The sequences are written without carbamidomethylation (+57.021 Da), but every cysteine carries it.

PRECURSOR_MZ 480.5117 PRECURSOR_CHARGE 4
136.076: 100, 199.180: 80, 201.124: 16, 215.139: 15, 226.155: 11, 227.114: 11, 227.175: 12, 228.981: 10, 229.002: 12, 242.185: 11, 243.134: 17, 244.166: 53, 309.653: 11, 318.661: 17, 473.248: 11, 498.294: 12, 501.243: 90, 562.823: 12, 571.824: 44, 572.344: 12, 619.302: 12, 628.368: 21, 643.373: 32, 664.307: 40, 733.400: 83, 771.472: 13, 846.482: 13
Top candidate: SRQEYLEELKATLNPK - fairly confident, 90%
Modifications: none
Molecular formula: C84H139N23O28
Monoisotopic mass: 1918.0160 Da
Explained intensity: 65%
Bond coverage: 7 of 15
Protein: Uncharacterized protein ZK1073.1 (ZK1073.1, O02485)
Fragment annotation: 136.076 imm(Y), 501.243 b4, 244.166 y2, 571.824 y10++, 664.307 b5, 643.373 y6, 628.368 y11++, 243.134 int LE, 215.139 int TL, 771.472 y7, 562.823 y10-H2O++, 498.294 y9-H2O++, 572.344 y5, 226.155 y2-H2O, 473.248 a4, 242.185 int LK, 227.114 b2-NH3

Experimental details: Sample species: Caenorhabditis elegans. Sample details: material: whole animals, neuronal proteins labelled by TurboID; genotype: pan-neuronal pkc-1(A160E) gain of function; pan-neuronal TurboID; time: young adult; extract: streptavidin-enriched proteins, total peptides. Enzyme used for proteolysis: trypsin. Instrument = Q Exactive HF; fragmentation = HCD.